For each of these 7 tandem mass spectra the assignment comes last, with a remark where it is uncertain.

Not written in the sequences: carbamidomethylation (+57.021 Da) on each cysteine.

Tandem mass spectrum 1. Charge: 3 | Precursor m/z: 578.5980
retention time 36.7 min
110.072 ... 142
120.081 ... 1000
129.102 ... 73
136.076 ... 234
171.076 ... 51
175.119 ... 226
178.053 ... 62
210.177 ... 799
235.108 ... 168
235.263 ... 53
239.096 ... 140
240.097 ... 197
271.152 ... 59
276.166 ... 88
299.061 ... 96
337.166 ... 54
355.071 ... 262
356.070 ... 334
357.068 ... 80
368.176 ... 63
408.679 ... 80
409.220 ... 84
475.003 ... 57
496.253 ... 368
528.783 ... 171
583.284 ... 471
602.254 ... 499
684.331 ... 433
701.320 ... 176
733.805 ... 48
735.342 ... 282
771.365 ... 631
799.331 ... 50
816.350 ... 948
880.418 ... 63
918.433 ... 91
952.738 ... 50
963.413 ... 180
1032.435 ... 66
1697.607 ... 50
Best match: NRTN[Deamidated]DVDFSTSSFSR
Est. probability: 0.85
Also possible: N[Deamidated]RTNDVDFSTSSFSR - 0.10
The peaks do not settle the modification site.
Ion assignments under the best match:
* 120.08 = F immonium
* 816.35 = b7
* 771.37 = y7
* 602.25 = b5
* 583.28 = y5
* 684.33 = y6
* 496.25 = y4
* 175.12 = y1
* 963.41 = b8
* 701.32 = b6
* 235.11 = int. FS
* 918.43 = y8
* 409.22 = y3
* 408.68 = b7++
* 1032.44 = b9-H2O
* 271.15 = b2
* 799.33 = b7-NH3

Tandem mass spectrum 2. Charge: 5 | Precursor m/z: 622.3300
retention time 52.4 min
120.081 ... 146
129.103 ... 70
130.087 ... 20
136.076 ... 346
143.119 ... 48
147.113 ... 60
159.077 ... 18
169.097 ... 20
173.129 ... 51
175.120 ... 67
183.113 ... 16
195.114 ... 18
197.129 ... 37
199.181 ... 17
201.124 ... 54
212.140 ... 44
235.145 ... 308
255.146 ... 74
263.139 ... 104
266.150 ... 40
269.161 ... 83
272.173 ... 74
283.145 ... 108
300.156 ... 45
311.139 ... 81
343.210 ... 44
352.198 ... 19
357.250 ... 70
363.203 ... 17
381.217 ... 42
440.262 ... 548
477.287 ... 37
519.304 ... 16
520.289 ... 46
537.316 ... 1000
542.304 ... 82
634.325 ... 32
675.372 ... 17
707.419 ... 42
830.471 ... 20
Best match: VYEGERPLTKDN[Deamidated]HLLGTFDLTGIPPAPR
Est. probability: 0.90
Also possible: none close
Ion assignments:
* 537.32 = y5
* 440.26 = y4
* 136.08 = Y immonium
* 235.15 = a2
* 120.08 = F immonium
* 263.14 = b2
* 269.16 = y5++
* 255.15 = y2-NH3
* 272.17 = y2
* 175.12 = y1
* 520.29 = y5-NH3
* 343.21 = y3
* 707.42 = y7
* 266.15 = int. PPA
* 169.10 = int. PA
* 195.11 = int. PP
* 159.08 = int. GT
* 363.20 = int. PPAP

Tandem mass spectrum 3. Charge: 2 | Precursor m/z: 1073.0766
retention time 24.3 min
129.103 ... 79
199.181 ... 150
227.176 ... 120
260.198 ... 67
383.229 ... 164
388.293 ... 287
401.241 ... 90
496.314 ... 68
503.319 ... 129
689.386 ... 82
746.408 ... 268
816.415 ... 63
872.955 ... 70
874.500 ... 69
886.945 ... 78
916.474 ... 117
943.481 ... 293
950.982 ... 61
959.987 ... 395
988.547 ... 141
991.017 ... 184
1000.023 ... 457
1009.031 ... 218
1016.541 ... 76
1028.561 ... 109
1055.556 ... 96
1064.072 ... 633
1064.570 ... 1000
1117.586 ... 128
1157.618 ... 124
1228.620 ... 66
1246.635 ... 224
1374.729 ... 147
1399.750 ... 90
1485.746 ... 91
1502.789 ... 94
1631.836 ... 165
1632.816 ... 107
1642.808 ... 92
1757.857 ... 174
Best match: IISSIEQKEENKGGEDKLK
Est. probability: 0.99
Also possible: none close
Ion assignments:
* 1064.57 = precursor-NH3++
* 1064.07 = precursor-H2O++
* 1000.02 = b18++
* 959.99 = y17++
* 943.48 = b17++
* 388.29 = y3
* 746.41 = y7
* 1246.64 = y11
* 991.02 = b18-H2O++
* 1757.86 = b16
* 1631.84 = y14
* 383.23 = b4-H2O
* 199.18 = a2
* 1374.73 = y12
* 988.55 = y9
* 503.32 = y4
* 1117.59 = y10
* 1157.62 = b10
* 227.18 = b2
* 916.47 = y16++
* 1028.56 = b9
* 1502.79 = y13
* 1485.75 = y13-NH3
* 1399.75 = b12
* 401.24 = b4
* 689.39 = y6
* 129.10 = y1-H2O
* 1016.54 = y18++
* 872.96 = y15++
* 874.50 = y8
* 496.31 = b5-H2O
* 260.20 = y2
* 1228.62 = y11-H2O
* 816.42 = y14++
* 950.98 = y17-H2O++

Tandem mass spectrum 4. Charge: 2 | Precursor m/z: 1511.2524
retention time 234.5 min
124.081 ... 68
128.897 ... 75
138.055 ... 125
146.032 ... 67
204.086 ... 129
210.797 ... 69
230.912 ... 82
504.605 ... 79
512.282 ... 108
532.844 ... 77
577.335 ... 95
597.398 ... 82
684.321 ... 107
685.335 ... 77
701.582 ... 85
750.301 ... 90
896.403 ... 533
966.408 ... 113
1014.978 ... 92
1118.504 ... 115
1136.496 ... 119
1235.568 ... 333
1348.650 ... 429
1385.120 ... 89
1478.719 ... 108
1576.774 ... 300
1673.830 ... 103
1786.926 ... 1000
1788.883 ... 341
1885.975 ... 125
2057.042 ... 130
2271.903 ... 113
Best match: YASICQQN[Deamidated]GIVPIVEPEILPDGDHDLK
Est. probability: 0.75
Also possible: YASICQ[Deamidated]QNGIVPIVEPEILPDGDHDLK - 0.05; YASICQQ[Deamidated]NGIVPIVEPEILPDGDHDLK - 0.05
The peaks do not settle the modification site.
Ion assignments under the best match:
* 1786.93 = y16
* 896.40 = y8
* 1348.65 = y12
* 1235.57 = b11
* 1576.77 = y14
* 1885.98 = y17
* 1136.50 = b10
* 1118.50 = b10-H2O
* 966.41 = b8
* 512.28 = y4
* 684.32 = y6
* 1673.83 = b15

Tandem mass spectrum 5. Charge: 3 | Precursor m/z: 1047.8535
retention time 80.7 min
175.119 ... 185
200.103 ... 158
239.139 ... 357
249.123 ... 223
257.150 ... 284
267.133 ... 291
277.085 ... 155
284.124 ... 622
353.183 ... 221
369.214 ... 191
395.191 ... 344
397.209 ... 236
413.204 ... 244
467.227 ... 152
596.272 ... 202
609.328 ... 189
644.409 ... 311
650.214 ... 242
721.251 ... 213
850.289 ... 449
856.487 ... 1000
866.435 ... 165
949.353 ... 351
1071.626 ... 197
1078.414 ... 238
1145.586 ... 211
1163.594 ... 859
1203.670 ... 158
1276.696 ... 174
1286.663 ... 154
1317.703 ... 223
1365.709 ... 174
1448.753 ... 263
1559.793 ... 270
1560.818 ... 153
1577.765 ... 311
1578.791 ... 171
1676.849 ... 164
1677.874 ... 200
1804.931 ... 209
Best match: [Acetyl]-ELQAQLQEQQVQVEMDMSKPDLTAALR
Est. probability: 0.90
Also possible: none close
Ion assignments:
* 856.49 = y8
* 395.19 = b3-H2O
* 644.41 = y6
* 1577.77 = y14
* 267.13 = b2-H2O
* 257.15 = a2
* 413.20 = b3
* 1317.70 = y12
* 1071.63 = y10
* 175.12 = y1
* 1676.85 = y15

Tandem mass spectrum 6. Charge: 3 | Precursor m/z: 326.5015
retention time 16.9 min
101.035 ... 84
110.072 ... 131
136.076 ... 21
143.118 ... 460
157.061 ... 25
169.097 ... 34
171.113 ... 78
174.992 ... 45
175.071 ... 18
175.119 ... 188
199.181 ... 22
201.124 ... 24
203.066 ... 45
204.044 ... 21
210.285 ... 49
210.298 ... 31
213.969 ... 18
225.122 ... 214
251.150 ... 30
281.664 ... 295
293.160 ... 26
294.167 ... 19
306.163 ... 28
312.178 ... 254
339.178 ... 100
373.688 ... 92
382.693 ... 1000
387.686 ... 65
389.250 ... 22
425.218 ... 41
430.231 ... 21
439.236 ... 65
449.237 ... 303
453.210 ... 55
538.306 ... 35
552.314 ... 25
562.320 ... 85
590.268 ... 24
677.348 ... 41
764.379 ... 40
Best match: [Carbamyl]-GLSDIHHR
Est. probability: 0.99
Also possible: none close
Ion assignments:
* 382.69 = y6++
* 449.24 = y3
* 281.66 = y4++
* 312.18 = y2
* 225.12 = y3++
* 175.12 = y1
* 110.07 = H immonium
* 339.18 = y5++
* 373.69 = y6-H2O++
* 562.32 = y4
* 101.04 = b1
* 439.24 = y7++
* 453.21 = int. SDIH
* 203.07 = int. SD
* 677.35 = y5
* 764.38 = y6
* 251.15 = int. IH
* 293.16 = y7+++
* 201.12 = int. LS
* 430.23 = y7-H2O++
* 294.17 = y2-H2O
* 175.07 = int. SD-CO

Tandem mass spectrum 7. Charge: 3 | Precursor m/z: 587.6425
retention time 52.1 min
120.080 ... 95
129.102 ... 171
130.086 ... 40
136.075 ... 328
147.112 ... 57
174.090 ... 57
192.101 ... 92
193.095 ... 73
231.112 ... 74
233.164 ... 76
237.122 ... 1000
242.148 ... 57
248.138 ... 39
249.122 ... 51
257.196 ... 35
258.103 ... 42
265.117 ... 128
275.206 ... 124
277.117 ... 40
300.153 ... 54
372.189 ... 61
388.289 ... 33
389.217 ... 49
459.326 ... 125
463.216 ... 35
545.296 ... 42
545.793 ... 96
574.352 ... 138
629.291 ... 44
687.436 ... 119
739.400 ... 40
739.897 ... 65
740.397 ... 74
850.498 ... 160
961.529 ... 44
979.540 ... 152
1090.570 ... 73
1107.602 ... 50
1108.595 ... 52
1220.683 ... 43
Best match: TYQFLQEYLDAIKK picked at isotope +1
Est. probability: 0.90
Also possible: none close
Ion assignments:
* 237.12 = a2
* 136.08 = Y immonium
* 129.10 = y1-H2O
* 850.50 = y7
* 979.54 = y8
* 574.35 = y5
* 265.12 = b2
* 459.33 = y4
* 275.21 = y2
* 687.44 = y6
* 545.79 = y9-NH3++
* 120.08 = F immonium
* 740.40 = y12-NH3++ iso1
* 1090.57 = y9-NH3
* 739.90 = y12-NH3++
* 147.11 = y1
* 242.15 = int. LQ
* 300.15 = int. LDA
* 1107.60 = y9
* 389.22 = int. QFL
* 961.53 = y8-H2O
* 1220.68 = y10
* 545.30 = y9-H2O++
* 130.09 = y1-NH3
* 739.40 = y12-H2O++
* 257.20 = y2-H2O
* 463.22 = int. YLDA
* 388.29 = y3

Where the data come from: The sample was prepared from Homo sapiens. Digestion was done with trypsin. Fragmentation type: HCD.